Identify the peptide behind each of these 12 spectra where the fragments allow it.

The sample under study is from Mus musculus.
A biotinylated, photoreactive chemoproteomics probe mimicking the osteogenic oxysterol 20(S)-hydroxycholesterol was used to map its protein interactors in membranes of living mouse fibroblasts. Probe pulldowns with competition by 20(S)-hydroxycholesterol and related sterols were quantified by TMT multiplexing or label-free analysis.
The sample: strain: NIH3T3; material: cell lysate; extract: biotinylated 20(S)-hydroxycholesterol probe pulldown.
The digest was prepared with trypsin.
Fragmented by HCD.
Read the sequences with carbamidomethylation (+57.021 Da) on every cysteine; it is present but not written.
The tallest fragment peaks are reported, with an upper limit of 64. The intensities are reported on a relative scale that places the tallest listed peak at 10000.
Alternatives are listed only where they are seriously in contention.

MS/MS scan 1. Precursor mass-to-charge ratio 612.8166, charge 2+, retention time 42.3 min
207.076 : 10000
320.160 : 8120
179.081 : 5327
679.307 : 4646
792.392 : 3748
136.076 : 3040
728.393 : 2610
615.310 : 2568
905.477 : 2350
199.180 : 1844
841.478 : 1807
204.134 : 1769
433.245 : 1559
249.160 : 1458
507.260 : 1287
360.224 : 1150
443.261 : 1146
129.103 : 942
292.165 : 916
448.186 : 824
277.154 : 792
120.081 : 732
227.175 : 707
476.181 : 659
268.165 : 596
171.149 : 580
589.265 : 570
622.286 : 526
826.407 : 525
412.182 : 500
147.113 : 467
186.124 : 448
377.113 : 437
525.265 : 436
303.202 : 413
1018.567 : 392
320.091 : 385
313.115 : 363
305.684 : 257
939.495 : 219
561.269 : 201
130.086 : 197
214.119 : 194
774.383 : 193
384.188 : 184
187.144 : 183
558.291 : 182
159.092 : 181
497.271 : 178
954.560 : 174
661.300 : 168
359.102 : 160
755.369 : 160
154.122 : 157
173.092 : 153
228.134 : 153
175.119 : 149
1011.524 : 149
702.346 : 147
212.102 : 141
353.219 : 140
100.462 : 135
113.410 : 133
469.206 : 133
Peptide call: (+43.01)-YIIIGDM(+15.99)GVGK
Probability: 90%
Share of listed intensity explained: 84%; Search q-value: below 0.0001; Residues the ladder does not order: none
Peaks accounted for: 129.103 y1-H2O | 130.086 y1-NH3 | 136.076 Imm-Y | 147.113 y1 | 179.081 a1 | 186.124 y2-H2O | 199.180 internal-II-CO | 204.134 y2 | 207.076 b1 | 214.119 internal-GVG | 227.175 internal-II | 292.165 a2 | 303.202 y3 | 320.091 internal-GDM(+15.99) | 320.160 b2 | 360.224 y4 | 377.113 internal-GDM(+15.99)G | 433.245 b3 | 443.261 y5-CH4SO | 507.260 y5 | 558.291 y6-CH4SO | 615.310 y7-CH4SO | 622.286 y6 | 661.300 y7-H2O | 679.307 y7 | 728.393 y8-CH4SO | 774.383 y8-H2O | 792.392 y8 | 841.478 y9-CH4SO | 905.477 y9 | 954.560 y10-CH4SO | 1018.567 y10

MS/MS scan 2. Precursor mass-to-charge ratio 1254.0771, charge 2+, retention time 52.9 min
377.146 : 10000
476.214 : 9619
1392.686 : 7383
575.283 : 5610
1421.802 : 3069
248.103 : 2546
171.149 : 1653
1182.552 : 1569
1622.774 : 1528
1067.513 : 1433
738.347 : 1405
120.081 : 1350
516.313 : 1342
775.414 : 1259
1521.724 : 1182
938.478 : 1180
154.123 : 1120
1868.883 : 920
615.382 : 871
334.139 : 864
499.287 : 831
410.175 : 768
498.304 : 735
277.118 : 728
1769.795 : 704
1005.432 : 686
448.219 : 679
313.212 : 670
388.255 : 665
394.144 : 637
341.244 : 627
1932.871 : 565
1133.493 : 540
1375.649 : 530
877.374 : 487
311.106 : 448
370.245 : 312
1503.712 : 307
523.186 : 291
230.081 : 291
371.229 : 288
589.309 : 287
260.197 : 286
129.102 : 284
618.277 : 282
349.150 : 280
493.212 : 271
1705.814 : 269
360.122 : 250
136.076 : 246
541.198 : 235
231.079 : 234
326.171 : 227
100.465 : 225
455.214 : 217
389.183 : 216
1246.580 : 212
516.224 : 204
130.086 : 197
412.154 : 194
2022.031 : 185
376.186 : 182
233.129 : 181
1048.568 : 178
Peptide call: (+43.01)-GFEVVYM(+15.99)TEPIDEYCVQQLK
Probability: 90%
Share of listed intensity explained: 83%; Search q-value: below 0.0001; Residues the ladder does not order: G1-F2, P10-I11, L19-K20
Peaks accounted for: 120.081 Imm-F | 129.102 y1-H2O | 130.086 y1-NH3 | 136.076 Imm-Y | 248.103 b2 | 260.197 y2 | 277.118 internal-FE | 311.106 internal-YM(+15.99) | 326.171 internal-PID | 349.150 a3 | 370.245 y3-H2O | 371.229 y3-NH3 | 376.186 internal-FEV | 377.146 b3 | 388.255 y3 | 394.144 internal-YM(+15.99)T-H2O | 410.175 internal-VYM(+15.99) | 412.154 internal-YM(+15.99)T | 448.219 a4 | 455.214 internal-EPID | 476.214 b4 | 498.304 y4-H2O | 499.287 y4-NH3 | 516.224 internal-CVQQ | 516.313 y4 | 541.198 internal-YM(+15.99)TE | 575.283 b5 | 615.382 y5 | 618.277 internal-PIDEY | 738.347 b6 | 775.414 y6 | 938.478 y7 | 1067.513 y8 | 1182.552 y9 | 1375.649 y11-NH3 | 1392.686 y11 | 1503.712 y12-H2O | 1521.724 y12 | 1622.774 y13 | 1705.814 y14-CH4SO | 1769.795 y14 | 1868.883 y15-CH4SO | 1932.871 y15

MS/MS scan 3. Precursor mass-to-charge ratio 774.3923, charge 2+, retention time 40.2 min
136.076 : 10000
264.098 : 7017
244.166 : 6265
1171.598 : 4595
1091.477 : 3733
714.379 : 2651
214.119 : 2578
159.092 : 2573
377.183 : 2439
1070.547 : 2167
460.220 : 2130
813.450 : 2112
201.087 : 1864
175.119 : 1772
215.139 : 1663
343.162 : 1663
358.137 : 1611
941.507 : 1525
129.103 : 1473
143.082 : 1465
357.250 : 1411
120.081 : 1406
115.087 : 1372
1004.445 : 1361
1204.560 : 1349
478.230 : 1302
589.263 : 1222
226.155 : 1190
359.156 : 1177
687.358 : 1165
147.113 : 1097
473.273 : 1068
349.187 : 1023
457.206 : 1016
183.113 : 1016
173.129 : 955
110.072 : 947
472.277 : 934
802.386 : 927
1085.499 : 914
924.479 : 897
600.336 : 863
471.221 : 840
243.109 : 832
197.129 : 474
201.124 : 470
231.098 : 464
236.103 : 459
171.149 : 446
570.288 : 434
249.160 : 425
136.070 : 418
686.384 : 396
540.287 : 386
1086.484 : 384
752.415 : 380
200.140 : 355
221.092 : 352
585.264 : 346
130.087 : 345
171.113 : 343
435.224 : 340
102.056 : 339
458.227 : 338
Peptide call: (+43.01)-GYLTEQVNQDLPK
Probability: 90%
Share of listed intensity explained: 68%; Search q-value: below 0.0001; Residues the ladder does not order: G1-Y2
Peaks accounted for: 102.056 Imm-E | 129.103 y1-H2O | 130.087 y1-NH3 | 136.076 Imm-Y | 147.113 y1 | 197.129 internal-LT-H2O | 214.119 internal-VN | 215.139 internal-LT | 226.155 y2-H2O | 231.098 internal-TE | 236.103 a2 | 243.109 internal-NQ | 244.166 y2 | 264.098 b2 | 349.187 a3 | 357.250 y3 | 358.137 internal-NQD | 359.156 internal-TEQ | 377.183 b3 | 457.206 internal-VNQD | 458.227 internal-TEQV | 460.220 b4-H2O | 471.221 internal-EQVN | 472.277 y4 | 478.230 b4 | 589.263 b5-H2O | 600.336 y5 | 714.379 y6 | 813.450 y7 | 924.479 y8-NH3 | 941.507 y8 | 1070.547 y9 | 1171.598 y10

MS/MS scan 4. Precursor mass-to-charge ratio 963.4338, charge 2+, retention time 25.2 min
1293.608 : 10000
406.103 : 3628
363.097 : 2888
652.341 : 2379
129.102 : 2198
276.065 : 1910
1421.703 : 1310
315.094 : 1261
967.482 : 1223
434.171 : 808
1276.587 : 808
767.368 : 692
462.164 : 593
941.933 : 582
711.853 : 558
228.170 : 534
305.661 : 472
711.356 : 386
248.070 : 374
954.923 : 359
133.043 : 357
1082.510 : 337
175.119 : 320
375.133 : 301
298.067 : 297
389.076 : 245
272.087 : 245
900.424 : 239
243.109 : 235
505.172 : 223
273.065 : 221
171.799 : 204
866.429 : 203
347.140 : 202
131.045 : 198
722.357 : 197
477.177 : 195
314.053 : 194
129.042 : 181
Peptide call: (+43.01)-SCDVKPNDTVDSLYNR
Probability: 90%
Share of listed intensity explained: 71%; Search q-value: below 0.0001; Residues the ladder does not order: C2-D3, P6-N7, S12-N15
Peaks accounted for: 131.045 b1 | 133.043 Imm-C(cam) | 175.119 y1 | 228.170 internal-VK | 248.070 internal-CD-CO | 273.065 b2-H2O | 276.065 internal-CD | 375.133 internal-CDV | 406.103 b3 | 477.177 a4 | 505.172 b4 | 652.341 y5 | 711.356 y12²⁺ | 711.853 y12²⁺ 13C | 767.368 y6 | 866.429 y7 | 954.923 p-NH3²⁺ | 967.482 y8 | 1082.510 y9 | 1276.587 y11-NH3 | 1293.608 y11 | 1421.703 y12

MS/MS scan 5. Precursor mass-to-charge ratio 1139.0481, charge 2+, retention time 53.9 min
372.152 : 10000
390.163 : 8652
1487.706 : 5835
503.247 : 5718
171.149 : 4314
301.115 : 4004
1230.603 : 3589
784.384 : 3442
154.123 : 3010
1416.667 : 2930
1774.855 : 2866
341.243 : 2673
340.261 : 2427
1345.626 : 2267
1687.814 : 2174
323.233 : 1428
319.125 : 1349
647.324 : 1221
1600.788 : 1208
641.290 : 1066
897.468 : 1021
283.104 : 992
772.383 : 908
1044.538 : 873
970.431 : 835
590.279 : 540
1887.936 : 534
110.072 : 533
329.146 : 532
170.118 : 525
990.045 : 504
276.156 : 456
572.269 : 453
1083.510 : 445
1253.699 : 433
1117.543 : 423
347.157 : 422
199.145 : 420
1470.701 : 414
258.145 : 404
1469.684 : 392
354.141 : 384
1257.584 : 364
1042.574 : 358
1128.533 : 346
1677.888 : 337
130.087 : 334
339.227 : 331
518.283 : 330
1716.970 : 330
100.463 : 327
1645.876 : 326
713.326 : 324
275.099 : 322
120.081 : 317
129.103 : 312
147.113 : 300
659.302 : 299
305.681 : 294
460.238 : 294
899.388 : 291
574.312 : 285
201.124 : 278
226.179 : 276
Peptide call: (+43.01)-SSTAISSIAADGEFLHELEEK
Probability: 90%
Share of listed intensity explained: 71%; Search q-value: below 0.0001; Residues the ladder does not order: S1-T3, G12-E13, L18-E19
Peaks accounted for: 110.072 Imm-H | 120.081 Imm-F | 129.103 y1-H2O | 130.087 y1-NH3 | 147.113 y1 | 201.124 internal-IS | 258.145 y2-H2O | 276.156 y2 | 301.115 b3-H2O | 319.125 b3 | 372.152 b4-H2O | 390.163 b4 | 503.247 b5 | 518.283 y4 | 572.269 b6-H2O | 590.279 b6 | 647.324 y5 | 659.302 b7-H2O | 772.383 b8-H2O | 784.384 y6 | 897.468 y7 | 1044.538 y8 | 1230.603 y10 | 1345.626 y11 | 1416.667 y12 | 1469.684 y13-H2O | 1487.706 y13 | 1600.788 y14 | 1687.814 y15 | 1774.855 y16 | 1887.936 y17

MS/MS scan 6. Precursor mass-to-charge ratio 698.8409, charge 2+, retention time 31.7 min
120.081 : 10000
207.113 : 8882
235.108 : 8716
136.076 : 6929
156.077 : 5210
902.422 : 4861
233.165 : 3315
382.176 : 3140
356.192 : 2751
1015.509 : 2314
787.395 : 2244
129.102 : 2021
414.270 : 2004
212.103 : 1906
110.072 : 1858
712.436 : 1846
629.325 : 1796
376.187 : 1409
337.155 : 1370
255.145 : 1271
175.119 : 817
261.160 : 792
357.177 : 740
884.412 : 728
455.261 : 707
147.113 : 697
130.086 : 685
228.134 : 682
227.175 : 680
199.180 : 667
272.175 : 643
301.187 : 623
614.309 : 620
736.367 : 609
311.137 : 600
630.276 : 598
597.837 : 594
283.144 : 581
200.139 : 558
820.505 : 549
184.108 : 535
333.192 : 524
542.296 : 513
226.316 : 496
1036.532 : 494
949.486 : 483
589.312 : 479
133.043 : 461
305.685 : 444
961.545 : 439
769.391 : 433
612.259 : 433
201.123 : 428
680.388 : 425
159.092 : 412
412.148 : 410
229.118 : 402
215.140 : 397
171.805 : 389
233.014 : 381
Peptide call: AYFLDGTSSVTVH
Probability: 99%
Share of listed intensity explained: 73%; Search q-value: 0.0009; Residues the ladder does not order: A1-Y2, G6-T7
Peaks accounted for: 110.072 Imm-H | 120.081 Imm-F | 136.076 Imm-Y | 156.077 y1 | 201.123 internal-VT | 207.113 a2 | 229.118 internal-LD | 233.165 internal-FL-CO | 235.108 b2 | 255.145 y2 | 261.160 internal-FL | 283.144 internal-YF-CO | 311.137 internal-YF | 356.192 y3 | 376.187 internal-FLD | 382.176 b3 | 455.261 y4 | 542.296 y5 | 629.325 y6 | 769.391 y8-H2O | 787.395 y8 | 884.412 y9-H2O | 902.422 y9 | 1015.509 y10

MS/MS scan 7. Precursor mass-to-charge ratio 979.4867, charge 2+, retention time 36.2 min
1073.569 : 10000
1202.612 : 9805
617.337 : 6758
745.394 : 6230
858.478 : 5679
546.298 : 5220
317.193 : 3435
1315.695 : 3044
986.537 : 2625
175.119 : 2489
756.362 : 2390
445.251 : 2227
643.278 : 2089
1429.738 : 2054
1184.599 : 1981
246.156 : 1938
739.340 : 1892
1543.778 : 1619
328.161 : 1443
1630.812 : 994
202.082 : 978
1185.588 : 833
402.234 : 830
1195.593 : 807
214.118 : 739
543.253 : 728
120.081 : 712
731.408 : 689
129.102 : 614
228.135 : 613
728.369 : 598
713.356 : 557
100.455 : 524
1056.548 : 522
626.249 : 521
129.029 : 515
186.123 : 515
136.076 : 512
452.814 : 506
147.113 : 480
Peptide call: (+43.01)-GINSNNLESQLQATQAAR
Probability: 65%
Other possibilities: other (35%)
Peaks accounted for: 175.119 y1 | 186.123 a2 | 202.082 internal-NS | 214.118 b2 | 228.135 internal-IN | 246.156 y2 | 317.193 y3 | 328.161 b3 | 445.251 y4 | 546.298 y5 | 617.337 y6 | 626.249 b6-NH3 | 643.278 b6 | 728.369 y7-NH3 | 739.340 b7-NH3 | 745.394 y7 | 756.362 b7 | 858.478 y8 | 986.537 y9 | 1056.548 y10-NH3 | 1073.569 y10 | 1184.599 y11-H2O | 1185.588 y11-NH3 | 1202.612 y11 | 1315.695 y12 | 1429.738 y13 | 1543.778 y14 | 1630.812 y15

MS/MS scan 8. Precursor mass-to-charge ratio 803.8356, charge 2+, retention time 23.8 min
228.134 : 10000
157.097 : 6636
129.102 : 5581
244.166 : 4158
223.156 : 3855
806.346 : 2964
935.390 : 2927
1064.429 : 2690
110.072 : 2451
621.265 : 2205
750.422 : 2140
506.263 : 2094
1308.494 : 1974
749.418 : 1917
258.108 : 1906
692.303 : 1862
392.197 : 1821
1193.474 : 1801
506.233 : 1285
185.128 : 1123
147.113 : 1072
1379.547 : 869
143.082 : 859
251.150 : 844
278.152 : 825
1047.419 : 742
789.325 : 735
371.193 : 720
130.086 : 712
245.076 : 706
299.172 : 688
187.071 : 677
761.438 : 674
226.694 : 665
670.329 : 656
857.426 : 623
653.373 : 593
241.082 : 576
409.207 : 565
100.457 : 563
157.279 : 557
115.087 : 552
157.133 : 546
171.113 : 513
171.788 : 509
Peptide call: (+43.01)-LAADEEENADNNMK
Probability: 85%
Other possibilities: other (15%)
Share of listed intensity explained: 64%; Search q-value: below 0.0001; Residues the ladder does not order: D10-N11
Peaks accounted for: 115.087 internal-AA-CO | 129.102 a1 | 130.086 y1-NH3 | 143.082 internal-AA | 147.113 y1 | 157.097 b1 | 187.071 internal-AD | 228.134 b2 | 245.076 internal-DE | 258.108 internal-AAD | 278.152 y2 | 299.172 b3 | 392.197 y3 | 621.265 y5 | 692.303 y6 | 789.325 y7-NH3 | 806.346 y7 | 935.390 y8 | 1064.429 y9 | 1193.474 y10 | 1308.494 y11 | 1379.547 y12

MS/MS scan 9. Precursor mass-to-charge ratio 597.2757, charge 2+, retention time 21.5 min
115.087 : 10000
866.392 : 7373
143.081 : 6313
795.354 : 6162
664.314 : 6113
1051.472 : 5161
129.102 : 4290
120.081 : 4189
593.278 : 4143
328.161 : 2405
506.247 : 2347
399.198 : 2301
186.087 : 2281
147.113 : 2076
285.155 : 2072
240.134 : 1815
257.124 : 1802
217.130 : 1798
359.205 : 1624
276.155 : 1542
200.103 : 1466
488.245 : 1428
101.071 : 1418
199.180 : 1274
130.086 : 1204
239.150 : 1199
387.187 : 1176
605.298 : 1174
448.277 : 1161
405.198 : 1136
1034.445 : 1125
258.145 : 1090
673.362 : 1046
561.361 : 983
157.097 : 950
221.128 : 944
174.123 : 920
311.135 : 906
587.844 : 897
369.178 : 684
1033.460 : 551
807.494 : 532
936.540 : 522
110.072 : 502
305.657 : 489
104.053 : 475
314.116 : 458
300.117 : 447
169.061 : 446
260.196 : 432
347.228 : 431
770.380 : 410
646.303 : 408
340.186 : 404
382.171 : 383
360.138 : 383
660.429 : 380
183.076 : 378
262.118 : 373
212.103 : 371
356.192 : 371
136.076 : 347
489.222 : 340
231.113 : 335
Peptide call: (+43.01)-VGQAMASTEEK
Probability: 85%
Other possibilities: other (15%)
Share of listed intensity explained: 71%; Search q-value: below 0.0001; Residues the ladder does not order: none
Peaks accounted for: 101.071 Imm-Q | 104.053 Imm-M | 115.087 a1 | 129.102 y1-H2O | 130.086 y1-NH3 | 143.081 b1 | 147.113 y1 | 186.087 internal-GQ | 200.103 b2 | 257.124 internal-GQA | 258.145 y2-H2O | 276.155 y2 | 311.135 b3-NH3 | 328.161 b3 | 360.138 internal-TEE | 382.171 b4-NH3 | 387.187 y3-H2O | 399.198 b4 | 405.198 y3 | 489.222 y4-NH3 | 506.247 y4 | 593.278 y5 | 646.303 y6-H2O | 664.314 y6 | 795.354 y7 | 866.392 y8 | 1033.460 y10-H2O | 1034.445 y10-NH3 | 1051.472 y10

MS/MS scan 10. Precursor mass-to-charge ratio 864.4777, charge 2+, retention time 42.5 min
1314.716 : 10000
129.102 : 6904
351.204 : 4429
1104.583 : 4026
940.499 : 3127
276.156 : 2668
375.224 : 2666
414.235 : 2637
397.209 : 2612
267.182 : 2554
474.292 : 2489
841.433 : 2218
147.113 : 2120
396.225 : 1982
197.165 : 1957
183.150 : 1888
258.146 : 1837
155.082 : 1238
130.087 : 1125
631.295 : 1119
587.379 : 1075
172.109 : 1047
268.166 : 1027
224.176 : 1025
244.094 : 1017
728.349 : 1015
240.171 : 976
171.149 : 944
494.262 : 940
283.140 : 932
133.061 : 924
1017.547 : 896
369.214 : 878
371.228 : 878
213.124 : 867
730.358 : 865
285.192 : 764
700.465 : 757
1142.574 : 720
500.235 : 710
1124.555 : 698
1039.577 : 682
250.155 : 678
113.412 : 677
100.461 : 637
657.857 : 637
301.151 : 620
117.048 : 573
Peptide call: (+43.01)-KLEPISSDDLLVVEK
Probability: 90%
Share of listed intensity explained: 63%; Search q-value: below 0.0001; Residues the ladder does not order: P4-I5, S7-D9
Peaks accounted for: 129.102 y1-H2O | 130.087 y1-NH3 | 147.113 y1 | 172.109 b1 | 258.146 y2-H2O | 267.182 b2-H2O | 268.166 b2-NH3 | 276.156 y2 | 285.192 b2 | 375.224 y3 | 396.225 b3-H2O | 397.209 b3-NH3 | 414.235 b3 | 474.292 y4 | 494.262 b4-NH3 | 500.235 internal-PISSD | 587.379 y5 | 657.857 y12²⁺ | 700.465 y6 | 1017.547 y9 | 1104.583 y10 | 1124.555 b10-NH3 | 1314.716 y12

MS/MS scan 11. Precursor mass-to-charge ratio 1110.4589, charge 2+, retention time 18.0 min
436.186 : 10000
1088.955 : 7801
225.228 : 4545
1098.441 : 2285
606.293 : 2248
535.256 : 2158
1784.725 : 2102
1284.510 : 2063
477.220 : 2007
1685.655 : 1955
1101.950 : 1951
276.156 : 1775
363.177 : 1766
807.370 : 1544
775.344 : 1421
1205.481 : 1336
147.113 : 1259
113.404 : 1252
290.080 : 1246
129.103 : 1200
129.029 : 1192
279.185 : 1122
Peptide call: (+43.01)-YRNPSNCYGEESNAVCEK
Probability: 90%
Share of listed intensity explained: 68%; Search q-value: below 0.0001; Residues the ladder does not order: Y1-R2, P4-N6, C7-Y8, G9-E10, S12-N13
Peaks accounted for: 129.103 y1-H2O | 147.113 y1 | 276.156 y2 | 290.080 internal-CE | 363.177 b2 | 436.186 y3 | 477.220 b3 | 535.256 y4 | 606.293 y5 | 775.344 b6 | 807.370 y7 | 1098.441 b8 | 1101.950 p-NH3²⁺ | 1284.510 b10 | 1685.655 b14 | 1784.725 b15

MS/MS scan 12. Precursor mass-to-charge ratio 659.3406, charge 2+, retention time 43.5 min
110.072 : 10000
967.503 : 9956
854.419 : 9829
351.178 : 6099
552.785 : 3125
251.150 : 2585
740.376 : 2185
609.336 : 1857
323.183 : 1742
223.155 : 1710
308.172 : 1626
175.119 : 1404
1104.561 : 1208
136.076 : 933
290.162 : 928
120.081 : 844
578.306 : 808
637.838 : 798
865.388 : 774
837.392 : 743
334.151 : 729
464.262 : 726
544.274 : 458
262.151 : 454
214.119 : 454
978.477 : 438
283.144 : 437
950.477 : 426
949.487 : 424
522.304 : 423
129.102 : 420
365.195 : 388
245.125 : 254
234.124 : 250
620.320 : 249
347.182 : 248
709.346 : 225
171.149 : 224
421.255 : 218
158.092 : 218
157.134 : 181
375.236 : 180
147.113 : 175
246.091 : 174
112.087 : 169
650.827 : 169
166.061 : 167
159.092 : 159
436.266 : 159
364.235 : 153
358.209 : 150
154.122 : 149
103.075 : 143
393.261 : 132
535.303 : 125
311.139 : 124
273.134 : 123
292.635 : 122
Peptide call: (+43.01)-GLHLNMSFISR
Probability: 90%
Share of listed intensity explained: 86%; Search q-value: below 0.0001; Residues the ladder does not order: G1-L2
Peaks accounted for: 110.072 Imm-H | 112.087 Imm-R-NH3 | 120.081 Imm-F | 158.092 y1-NH3 | 175.119 y1 | 214.119 b2 | 223.155 internal-LH-CO | 245.125 y2-NH3 | 246.091 internal-NM | 251.150 internal-LH | 262.151 y2 | 323.183 a3 | 351.178 b3 | 358.209 y3-NH3 | 364.235 internal-LHL | 365.195 internal-HLN | 375.236 y3 | 436.266 a4 | 464.262 b4 | 522.304 y4 | 544.274 y9-NH3²⁺ | 552.785 y9²⁺ | 578.306 b5 | 609.336 y5 | 650.827 p-NH3²⁺ | 709.346 b6 | 740.376 y6 | 837.392 y7-NH3 | 854.419 y7 | 949.487 y8-H2O | 950.477 y8-NH3 | 967.503 y8 | 1104.561 y9